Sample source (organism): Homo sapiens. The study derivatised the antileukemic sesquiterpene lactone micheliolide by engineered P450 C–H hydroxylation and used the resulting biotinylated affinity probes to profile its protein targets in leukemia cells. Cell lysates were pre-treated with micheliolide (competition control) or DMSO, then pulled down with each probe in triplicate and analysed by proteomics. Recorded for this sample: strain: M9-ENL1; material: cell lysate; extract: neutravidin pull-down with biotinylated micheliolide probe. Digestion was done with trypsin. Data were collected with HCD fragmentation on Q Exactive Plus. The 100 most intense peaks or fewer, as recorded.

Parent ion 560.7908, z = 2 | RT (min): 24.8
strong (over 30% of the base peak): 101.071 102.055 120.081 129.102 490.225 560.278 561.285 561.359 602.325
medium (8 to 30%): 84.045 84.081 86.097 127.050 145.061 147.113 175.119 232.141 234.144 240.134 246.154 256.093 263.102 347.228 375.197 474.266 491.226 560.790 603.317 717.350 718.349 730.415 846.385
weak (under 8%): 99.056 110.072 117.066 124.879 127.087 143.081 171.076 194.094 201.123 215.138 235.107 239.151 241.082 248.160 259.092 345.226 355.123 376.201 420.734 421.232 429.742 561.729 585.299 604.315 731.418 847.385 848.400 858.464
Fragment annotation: y1+ = 175.119 | y2+ = 232.141 | y3+ = 345.226 | y4+ = 474.266 | y5+ = 602.325 | y6+ = 730.415 | y7++ = 429.742 | b2+ = 263.102 | y5-NH3+ = 585.299 | y7-H2O++ = 420.734 | y7-NH3++ = 421.232 | a2+ = 235.107 | p++ = 560.790 | immonium E-H2O = 84.045 | immonium K-NH3 = 84.081 | immonium L/I = 86.097 | immonium Q = 101.071 | immonium E = 102.055 | immonium F = 120.081 | y6+ iso1 = 731.418
Candidates, best first:
  FDQKQELGR 99%
Molecular formula: C48H77N15O16
Monoisotopic mass: 1119.5673 Da
Precursor error: -0.2 ppm
Backbone bonds with an ion: 7 of 8
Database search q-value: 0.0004
Residues the ladder does not order: F1-D2